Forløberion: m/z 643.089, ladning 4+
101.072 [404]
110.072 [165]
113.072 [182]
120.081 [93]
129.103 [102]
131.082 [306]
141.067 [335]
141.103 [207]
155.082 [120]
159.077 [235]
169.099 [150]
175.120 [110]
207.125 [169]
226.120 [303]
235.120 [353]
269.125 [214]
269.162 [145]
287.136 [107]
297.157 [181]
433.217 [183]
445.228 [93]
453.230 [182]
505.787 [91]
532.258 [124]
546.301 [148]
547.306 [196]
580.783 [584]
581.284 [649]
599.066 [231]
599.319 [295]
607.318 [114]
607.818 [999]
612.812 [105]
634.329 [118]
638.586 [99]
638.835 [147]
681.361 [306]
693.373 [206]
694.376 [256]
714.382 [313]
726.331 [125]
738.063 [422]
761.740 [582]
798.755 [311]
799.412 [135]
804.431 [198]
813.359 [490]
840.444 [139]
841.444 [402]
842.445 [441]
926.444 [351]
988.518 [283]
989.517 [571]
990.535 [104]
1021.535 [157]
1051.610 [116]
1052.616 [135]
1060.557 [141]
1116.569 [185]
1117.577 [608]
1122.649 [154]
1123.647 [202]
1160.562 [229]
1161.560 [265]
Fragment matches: 175.120 is y(1), 453.230 is y(3), 726.331 is y(6), 813.359 is y(7), 926.444 is y(8), 532.258 is y(9)²⁺, 1160.562 is y(10), 580.783 is y(10)²⁺, 159.077 is b(2), 287.136 is b(3), 141.067 is b(2)-H2O, 269.125 is b(3)-H2O, 131.082 is a(2), 638.586 is precursor-NH3⁴⁺, 101.072 is immonium Q, 110.072 is immonium H, 120.081 is immonium F, 581.284 is y(10)²⁺ M+1, 638.835 is precursor-NH3⁴⁺ M+1, 1161.560 is y(10) M+1
Peptide: GTQAAVLVDRFHIPHISTGDMFR as its M+1 isotope
Match confidence: 0.90
Elemental formula: C114H178N34O32S
Monoisotopic mass: 2567.3067 Da
Bonds covered: 9 of 22
Protein match: Adenylate kinase (adk, A0A8S0WEI5)
Residues: 14-36
Measured neutral mass: 2568.327 Da (M+1 peak)

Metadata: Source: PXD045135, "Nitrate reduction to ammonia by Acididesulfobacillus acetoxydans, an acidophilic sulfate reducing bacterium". Sample: Acididesulfobacillus acetoxydans. Sample conditions: strain: DSM 29876; material: cells; medium: anoxic basal medium with glycerol and yeast extract; time: mid-exponential phase; treatment: sulfate as electron acceptor (20 mM sulfate). Digestion of the proteins employed trypsin. Fragmentation: HCD; instrument: Orbitrap Exploris 480.